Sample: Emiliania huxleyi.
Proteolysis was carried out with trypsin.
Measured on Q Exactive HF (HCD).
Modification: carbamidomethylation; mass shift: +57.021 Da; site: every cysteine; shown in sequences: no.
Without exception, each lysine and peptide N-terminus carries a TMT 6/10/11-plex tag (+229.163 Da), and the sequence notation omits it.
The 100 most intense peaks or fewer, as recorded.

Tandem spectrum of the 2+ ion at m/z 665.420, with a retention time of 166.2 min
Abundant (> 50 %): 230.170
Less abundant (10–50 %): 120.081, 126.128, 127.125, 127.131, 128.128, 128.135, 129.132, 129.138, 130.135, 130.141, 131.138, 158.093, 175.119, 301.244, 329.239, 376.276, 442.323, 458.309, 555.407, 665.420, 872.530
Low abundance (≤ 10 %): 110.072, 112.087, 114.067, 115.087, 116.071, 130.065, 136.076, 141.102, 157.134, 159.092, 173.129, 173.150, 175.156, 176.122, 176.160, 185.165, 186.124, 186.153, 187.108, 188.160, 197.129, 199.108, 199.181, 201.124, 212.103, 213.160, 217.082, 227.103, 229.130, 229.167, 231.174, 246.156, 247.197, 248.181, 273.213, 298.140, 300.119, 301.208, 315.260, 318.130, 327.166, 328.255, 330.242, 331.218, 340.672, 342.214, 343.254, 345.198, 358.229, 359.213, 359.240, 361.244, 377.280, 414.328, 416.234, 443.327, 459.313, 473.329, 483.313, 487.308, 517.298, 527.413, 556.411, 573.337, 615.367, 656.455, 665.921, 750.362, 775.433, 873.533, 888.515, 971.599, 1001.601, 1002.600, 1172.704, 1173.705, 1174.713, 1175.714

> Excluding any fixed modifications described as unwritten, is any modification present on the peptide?
No modification to report.

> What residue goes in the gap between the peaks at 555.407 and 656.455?
The difference is 101.048, which corresponds to threonine (T), residue mass 101.048.

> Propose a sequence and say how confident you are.
* VLITTDVLAR	99%

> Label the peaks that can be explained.
175.119 = y1, 246.156 = y2, 359.240 = y3, 458.309 = y4, 573.337 = y5, 775.433 = y7, 888.515 = y8, 1001.601 = y9, 329.239 = b1, 442.323 = b2, 555.407 = b3, 656.455 = b4, 872.530 = b6, 971.599 = b7, 158.093 = y1-NH3, 229.130 = y2-NH3, 342.214 = y3-NH3, 301.244 = a1, 414.328 = a2, 527.413 = a3, 665.420 = precursor^2+, 185.165 = int. VL-CO, 213.160 = int. VL, 217.082 = int. TD, 300.119 = int. TTD-H2O, 318.130 = int. TTD, 112.087 = imm(R-NH3), 230.170 = intact tag, 126.128 = reporter, 127.125 = reporter, 127.131 = reporter, 128.128 = reporter, 128.135 = reporter, 129.132 = reporter, 129.138 = reporter, 130.135 = reporter, 130.141 = reporter, 131.138 = reporter, 176.122 = y1 isotope, 231.174 = intact tag isotope, 330.242 = b1 isotope, 443.327 = b2 isotope, 459.313 = y4 isotope, 556.411 = b3 isotope, 665.921 = precursor^2+ isotope, 873.533 = b6 isotope, 1002.600 = y9 isotope

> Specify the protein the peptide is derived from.
RNA helicase (EMIHUDRAFT_413872, R1C896), residues 316 to 325; it is shared, with other genes numbering 1.

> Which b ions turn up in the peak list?
b1, b2, b3, b4, b6 and b7.

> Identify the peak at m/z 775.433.
m/z 775.433 = y7; the last 7 residues (TTDVLAR), charge 1+.

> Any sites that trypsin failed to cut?
Missed sites: 0.